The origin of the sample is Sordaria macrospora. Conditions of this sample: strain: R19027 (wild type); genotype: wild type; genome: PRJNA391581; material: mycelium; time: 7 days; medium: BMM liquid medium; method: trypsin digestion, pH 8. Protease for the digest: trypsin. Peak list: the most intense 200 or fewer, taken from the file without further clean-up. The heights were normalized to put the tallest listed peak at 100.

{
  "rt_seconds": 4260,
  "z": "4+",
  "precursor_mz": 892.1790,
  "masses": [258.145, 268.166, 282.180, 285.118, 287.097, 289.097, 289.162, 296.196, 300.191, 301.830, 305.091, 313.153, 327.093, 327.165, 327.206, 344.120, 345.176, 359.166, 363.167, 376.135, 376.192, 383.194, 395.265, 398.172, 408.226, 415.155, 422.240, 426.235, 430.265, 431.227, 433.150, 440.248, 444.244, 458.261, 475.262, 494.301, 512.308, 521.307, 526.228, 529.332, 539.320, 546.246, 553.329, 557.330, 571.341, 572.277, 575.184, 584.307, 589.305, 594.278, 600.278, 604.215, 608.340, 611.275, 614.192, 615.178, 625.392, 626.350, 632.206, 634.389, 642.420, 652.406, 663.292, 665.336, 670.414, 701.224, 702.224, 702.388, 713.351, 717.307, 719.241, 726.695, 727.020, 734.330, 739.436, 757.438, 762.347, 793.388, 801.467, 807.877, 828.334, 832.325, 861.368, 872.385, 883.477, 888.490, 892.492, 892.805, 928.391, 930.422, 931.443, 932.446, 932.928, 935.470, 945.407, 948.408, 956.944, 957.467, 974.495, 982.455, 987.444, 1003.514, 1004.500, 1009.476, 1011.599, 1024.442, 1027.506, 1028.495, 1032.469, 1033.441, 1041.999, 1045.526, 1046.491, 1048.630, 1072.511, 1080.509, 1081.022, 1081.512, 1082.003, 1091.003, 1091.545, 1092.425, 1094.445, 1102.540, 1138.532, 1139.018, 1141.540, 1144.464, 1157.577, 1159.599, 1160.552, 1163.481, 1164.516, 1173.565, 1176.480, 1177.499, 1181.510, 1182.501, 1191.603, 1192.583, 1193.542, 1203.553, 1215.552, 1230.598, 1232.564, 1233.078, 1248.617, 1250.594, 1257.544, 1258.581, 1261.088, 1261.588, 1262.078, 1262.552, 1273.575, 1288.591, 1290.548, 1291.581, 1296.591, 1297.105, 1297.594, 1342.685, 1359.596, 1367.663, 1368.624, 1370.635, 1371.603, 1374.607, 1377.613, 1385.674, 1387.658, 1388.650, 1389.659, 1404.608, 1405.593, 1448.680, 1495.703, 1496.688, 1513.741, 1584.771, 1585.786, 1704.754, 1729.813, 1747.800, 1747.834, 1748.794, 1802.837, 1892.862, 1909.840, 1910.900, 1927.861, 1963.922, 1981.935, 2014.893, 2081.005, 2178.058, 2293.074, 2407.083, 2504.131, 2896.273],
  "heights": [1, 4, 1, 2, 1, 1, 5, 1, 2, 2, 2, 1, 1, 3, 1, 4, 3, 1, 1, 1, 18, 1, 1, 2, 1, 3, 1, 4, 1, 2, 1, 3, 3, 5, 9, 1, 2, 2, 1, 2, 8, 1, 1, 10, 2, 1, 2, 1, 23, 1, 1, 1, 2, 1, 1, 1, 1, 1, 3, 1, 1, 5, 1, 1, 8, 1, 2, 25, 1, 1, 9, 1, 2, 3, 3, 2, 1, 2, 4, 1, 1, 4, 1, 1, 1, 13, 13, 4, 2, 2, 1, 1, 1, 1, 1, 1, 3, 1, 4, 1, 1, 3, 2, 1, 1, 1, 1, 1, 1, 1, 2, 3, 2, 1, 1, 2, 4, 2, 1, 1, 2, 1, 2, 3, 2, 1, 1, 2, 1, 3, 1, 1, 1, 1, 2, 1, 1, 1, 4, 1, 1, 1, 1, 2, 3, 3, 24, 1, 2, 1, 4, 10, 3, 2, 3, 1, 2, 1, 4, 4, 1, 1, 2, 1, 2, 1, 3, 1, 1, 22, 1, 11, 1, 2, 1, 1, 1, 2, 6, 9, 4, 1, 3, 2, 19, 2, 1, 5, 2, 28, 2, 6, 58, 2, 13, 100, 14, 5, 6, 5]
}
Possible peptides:
* VLSGSLLSGC[Carbamidomethyl]AGGNDPVAYYAQHGTSDSVLNVSGGR 0.99
Modified residues: carbamidomethylation on C10
Chemical formula: C150H237N45O54S
Precursor mass error: -1.0 ppm
Backbone bonds with an ion: 27 of 35
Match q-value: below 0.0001
From protein: feruloyl esterase (SMACR_04544, A0A8S8ZPB0)
Protein's organism: Sordaria macrospora
Termini: one end was not made by the enzyme
Order not shown by the fragments: V1-S3, G4-S5, G9-C10, G13-N14, T25-S26, G34-R36
What each peak is:
289.162	y3 +GGR
376.192	y4 +S
475.262	y5 +V
589.305	y6 +N
702.388	y7 +L
801.467	y8 +V
888.490	y9 +S
1003.514	y10 +D
1191.603	y12 +TS
1248.617	y13 +G
1385.674	y14 +H
1513.741	y15 +Q
1747.834	y17 +YA
1910.900	y18 +Y
2081.005	y20 +VA
2178.058	y21 +P
726.695	y21 3+
2293.074	y22 +D
1232.564	y24 2+ +GN
1261.088	y25 2+ +G
1296.591	y26 2+ +A
2896.273	y29 +SGC[Carbamidomethyl]
300.191	b3 +VLS
444.244	b5 +GS
557.330	b6 +L
670.414	b7 +L
757.438	b8 +S
974.495	b10 +GC[Carbamidomethyl]
1045.526	b11 +A
1102.540	b12 +G
1388.650	b15 +GND
1584.771	b17 +PV
1981.935	b20 +AYY
359.166	y4-NH3
572.277	y6-NH3
1230.598	y13-H2O
1367.663	y14-H2O
1496.688	y15-NH3
1729.813	y17-H2O
1892.862	y18-H2O
982.455	y19-H2O 2+
1081.022	y21-NH3 2+
1138.532	y22-NH3 2+
2504.131	y25-NH3
282.180	b3-H2O
426.235	b5-H2O
539.320	b6-H2O
652.406	b7-H2O
739.436	b8-H2O
1370.635	b15-H2O
1371.603	b15-NH3
1963.922	b20-H2O
1273.575	b26-NH3 2+
1374.607	b28-NH3 2+
529.332	a6
642.420	a7
258.145	internal-LSG
268.166	internal-PVA
287.097	internal-GND
289.097	internal-GC[Carbamidomethyl]A
305.091	internal-SGC[Carbamidomethyl]
344.120	internal-GGND
345.176	internal-LSGS
363.167	internal-YAQ
383.194	internal-DPVA
398.172	internal-AYY
431.227	internal-PVAY
526.228	internal-YYAQ
1261.588	y25 2+ iso1
1389.659	b15 iso1
1585.786	b17 iso1